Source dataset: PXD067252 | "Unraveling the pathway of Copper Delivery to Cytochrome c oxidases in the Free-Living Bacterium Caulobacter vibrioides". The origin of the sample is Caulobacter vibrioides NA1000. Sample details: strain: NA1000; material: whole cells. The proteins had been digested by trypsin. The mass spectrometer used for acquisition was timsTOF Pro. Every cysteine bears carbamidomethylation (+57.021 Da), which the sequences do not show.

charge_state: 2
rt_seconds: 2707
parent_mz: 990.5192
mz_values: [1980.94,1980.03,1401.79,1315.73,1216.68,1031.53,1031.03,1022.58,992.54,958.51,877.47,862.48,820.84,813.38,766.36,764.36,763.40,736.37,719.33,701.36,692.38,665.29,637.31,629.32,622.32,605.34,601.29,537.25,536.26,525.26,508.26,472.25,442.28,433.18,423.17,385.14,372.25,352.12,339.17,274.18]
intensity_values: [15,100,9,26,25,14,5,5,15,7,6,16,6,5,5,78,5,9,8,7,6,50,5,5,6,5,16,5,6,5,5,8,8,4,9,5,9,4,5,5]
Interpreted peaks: 1980.03 -> prec | 764.36 -> b7 | 665.29 -> b6 | 1315.73 -> y13 | 1216.68 -> y12 | 862.48 -> y8 | 1031.53 -> y10-17 | 736.37 -> a7 | 423.17 -> b4 | 472.25 -> b5-64 | 442.28 -> y4 | 958.51 -> prec-64^2 | 692.38 -> y6 | 536.26 -> b5 | 763.40 -> y7 | 605.34 -> y5 | 274.18 -> y2
Peptide: AGFM(ox)LEVPASVVASYAPVR
How sure: 99%
Modifications: oxidation on M4
Chemical formula: C90H142N22O26S
Calculated monoisotopic mass: 1979.0186 Da
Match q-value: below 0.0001
Protein: Iron-sulfur cluster carrier protein (CCNA_02180, A0A0H3CBE0)
Protein positions: 40-58
Precursor neutral mass: 1979.024 Da
Order not shown by the fragments: A1-M4, P8-V11, A16-P17, V18-R19